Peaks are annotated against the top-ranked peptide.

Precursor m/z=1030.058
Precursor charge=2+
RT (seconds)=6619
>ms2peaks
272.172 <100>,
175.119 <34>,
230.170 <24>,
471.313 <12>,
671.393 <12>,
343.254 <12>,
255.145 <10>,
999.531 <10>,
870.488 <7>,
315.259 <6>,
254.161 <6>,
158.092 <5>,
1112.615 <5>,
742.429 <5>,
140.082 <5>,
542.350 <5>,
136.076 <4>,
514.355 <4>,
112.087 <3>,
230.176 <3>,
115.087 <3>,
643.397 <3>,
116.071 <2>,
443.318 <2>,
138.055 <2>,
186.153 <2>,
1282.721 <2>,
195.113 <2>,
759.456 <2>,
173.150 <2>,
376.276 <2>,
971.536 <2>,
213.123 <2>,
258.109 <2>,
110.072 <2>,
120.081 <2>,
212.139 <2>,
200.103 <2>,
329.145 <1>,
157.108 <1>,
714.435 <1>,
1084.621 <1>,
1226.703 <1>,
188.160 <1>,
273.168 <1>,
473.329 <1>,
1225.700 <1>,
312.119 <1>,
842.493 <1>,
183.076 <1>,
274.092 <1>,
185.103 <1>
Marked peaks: 112.09 [immonium R-NH3], 136.08 [immonium Y], 157.11 [y1-H2O+], 158.09 [y1-NH3+], 175.12 [y1+], 200.10 [int(QA)], 230.17 [intact tag], 254.16 [y2-H2O+], 255.15 [y2-NH3+], 258.11 [int(QE)], 272.17 [y2+], 315.26 [a1+], 329.15 [int(QAE)], 343.25 [b1+], 443.32 [a2+], 471.31 [b2+], 514.36 [a3+], 542.35 [b3+], 643.40 [a4+], 671.39 [b4+], 714.44 [a5+], 742.43 [b5+], 842.49 [a6+], 870.49 [b6+], 971.54 [a7+], 999.53 [b7+], 1084.62 [a8+], 1112.62 [b8+], 1225.70 [b9+], 1226.70 [b9+ 13C], 1282.72 [b10+]
Rank 1: (tmt)-LQAEAQELLGYQVDPR
Match confidence: high
Modifications: a TMT 6/10/11-plex tag on the N-terminus
Chemical formula: C88[13C]4H148N23[15N]O29
Cleavages seen: 12 of 15
Taxon: Homo sapiens
Neutral mass: 2058.101 Da

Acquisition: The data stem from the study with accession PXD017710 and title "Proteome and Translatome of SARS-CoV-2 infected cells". Species: Homo sapiens. The sample: run type: fraction series; material: cells; fraction: 3. Proteolytic enzyme: trypsin. The spectra come from Q Exactive HF, and fragmentation was by HCD.